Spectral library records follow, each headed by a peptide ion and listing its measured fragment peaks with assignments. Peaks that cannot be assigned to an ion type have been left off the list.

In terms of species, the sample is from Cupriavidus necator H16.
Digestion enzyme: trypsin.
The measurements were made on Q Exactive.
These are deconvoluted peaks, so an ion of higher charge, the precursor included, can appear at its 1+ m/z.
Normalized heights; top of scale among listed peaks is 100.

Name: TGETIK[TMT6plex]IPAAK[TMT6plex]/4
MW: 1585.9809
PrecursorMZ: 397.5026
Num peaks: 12
102.056 12 immonium E
159.077 18 b2
230.171 100 cleaved tag
270.109 4 b3-H2O
288.120 11 b3
376.277 61 y1
389.168 4 b4
400.279 5 y7^3+
447.315 38 y2
518.352 25 y3
615.404 33 y4
841.505 9 b6-H2O
Posterior probability: 0.99